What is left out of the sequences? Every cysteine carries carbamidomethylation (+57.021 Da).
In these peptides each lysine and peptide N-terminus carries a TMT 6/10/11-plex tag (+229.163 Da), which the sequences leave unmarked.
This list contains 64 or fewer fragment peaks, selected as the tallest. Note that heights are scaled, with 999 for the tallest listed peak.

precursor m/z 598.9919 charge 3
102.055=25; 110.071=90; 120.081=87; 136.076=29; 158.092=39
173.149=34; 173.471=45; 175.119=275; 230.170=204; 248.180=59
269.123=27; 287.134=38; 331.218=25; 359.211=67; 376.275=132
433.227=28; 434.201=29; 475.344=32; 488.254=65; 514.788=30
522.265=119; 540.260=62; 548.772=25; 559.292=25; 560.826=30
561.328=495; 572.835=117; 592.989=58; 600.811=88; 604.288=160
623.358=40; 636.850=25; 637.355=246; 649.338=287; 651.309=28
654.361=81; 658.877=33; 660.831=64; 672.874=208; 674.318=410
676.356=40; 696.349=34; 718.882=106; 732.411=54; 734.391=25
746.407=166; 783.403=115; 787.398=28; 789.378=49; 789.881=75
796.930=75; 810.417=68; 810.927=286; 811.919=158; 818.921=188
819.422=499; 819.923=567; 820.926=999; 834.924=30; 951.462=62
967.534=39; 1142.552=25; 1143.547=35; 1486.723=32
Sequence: EEADLKEAFER (0.99)
Molecular formula: C73[13C]8H129N17[15N]2O26; Mass error: -1.5 ppm; Share of listed intensity explained: 42%; Backbone bonds with an ion: 10 of 10; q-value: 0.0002; Organism: Chaetomium thermophilum; Precursor neutral mass: 1793.954 Da; Order not fixed by the main ion series: none
Labelled peaks: {"y1": 175.119, "y4": 522.265, "y5": 651.309, "y7++": 561.328, "y9++": 654.361, "y10++": 718.882, "b1": 359.211, "b2": 488.254, "b3": 559.292, "b4": 674.318, "b5": 787.398, "b6++": 572.835, "b7++": 637.355, "b8++": 672.874, "b9++": 746.407, "b10++": 810.927, "y1-NH3": 158.092, "y2-NH3": 287.134, "y3-NH3": 434.201, "a1": 331.218, "prec-H2O+++": 592.989, "immonium E": 102.055, "immonium F": 120.081, "whole tag": 230.170}

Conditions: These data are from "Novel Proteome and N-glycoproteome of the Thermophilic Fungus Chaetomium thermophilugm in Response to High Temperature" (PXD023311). Sample origin: Thermochaetoides thermophila. The enzyme used for digestion was trypsin. Spectra from Q Exactive Plus, fragmentation method HCD.